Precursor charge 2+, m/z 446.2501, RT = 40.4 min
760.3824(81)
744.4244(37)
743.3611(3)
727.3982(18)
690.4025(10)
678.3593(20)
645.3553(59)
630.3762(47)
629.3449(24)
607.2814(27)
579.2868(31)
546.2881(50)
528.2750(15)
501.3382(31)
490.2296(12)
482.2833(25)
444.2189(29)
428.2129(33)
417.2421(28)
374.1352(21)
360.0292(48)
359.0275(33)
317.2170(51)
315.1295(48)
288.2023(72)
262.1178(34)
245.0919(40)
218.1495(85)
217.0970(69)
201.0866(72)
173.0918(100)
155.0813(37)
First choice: FNEALVAK (very high, 99%)
Modifications: none; Share of listed intensity explained: 35%; Bonds covered: 5 of 7; Residues the ladder does not order: A4-L5, A7-K8
Ion assignments:
ion	m/z
y2	218.15
b2-17	245.09
b2	262.12
int(NEA)	315.13
y3	317.22
b3-17	374.14
int(NEAL)	428.21
y5	501.34
y6	630.38
y7-17	727.40
y7	744.42

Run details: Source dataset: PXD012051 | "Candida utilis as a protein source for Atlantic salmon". The sample material stems from Salmo salar. Experimental condition: material: blood plasma. The enzyme used for digestion was trypsin. Spectra from Q Exactive.